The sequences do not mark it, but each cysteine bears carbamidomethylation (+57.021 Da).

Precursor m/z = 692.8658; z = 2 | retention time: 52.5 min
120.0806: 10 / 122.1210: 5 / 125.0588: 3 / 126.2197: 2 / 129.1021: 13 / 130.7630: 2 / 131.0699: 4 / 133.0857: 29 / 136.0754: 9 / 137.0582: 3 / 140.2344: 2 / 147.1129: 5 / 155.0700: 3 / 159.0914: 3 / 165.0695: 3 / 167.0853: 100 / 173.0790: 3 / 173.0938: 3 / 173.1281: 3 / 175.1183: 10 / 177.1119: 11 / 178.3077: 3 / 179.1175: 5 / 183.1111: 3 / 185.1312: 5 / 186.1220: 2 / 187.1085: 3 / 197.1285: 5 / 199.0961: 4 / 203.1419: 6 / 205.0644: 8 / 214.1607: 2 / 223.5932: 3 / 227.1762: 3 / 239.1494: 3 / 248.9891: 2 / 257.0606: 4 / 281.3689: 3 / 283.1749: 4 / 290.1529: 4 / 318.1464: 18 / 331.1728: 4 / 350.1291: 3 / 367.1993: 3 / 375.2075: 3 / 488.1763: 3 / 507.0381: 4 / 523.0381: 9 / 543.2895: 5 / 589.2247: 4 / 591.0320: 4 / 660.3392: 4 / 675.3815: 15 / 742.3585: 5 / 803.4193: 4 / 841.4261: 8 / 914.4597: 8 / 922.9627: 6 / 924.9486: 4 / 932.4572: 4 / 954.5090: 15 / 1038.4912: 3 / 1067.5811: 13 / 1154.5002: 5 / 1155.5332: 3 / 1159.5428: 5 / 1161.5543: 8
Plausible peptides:
- M[+15.9949]GLIIVNAW[+3.9949]YGK	0.85
Precursor mass error: -3.6 ppm; From protein: DnaJ homolog subfamily C member 11 (DNAJC11, Q9NVH1); Neutral mass: 1383.717 Da
Assigned peaks: 129.10: y1-H2O; 136.08: immonium Y; 147.11: y1; 159.09: immonium W; 187.11: y2-NH3; 205.06: b2; 290.15: a3; 318.15: b3; 367.20: y3; 742.36: y6; 841.43: y7; 954.51: y8; 1067.58: y9

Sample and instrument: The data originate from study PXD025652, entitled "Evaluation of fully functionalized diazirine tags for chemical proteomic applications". Source species: Homo sapiens. Enzyme: trypsin. Fragmentation was carried out by HCD, with Orbitrap Fusion Lumos as the instrument.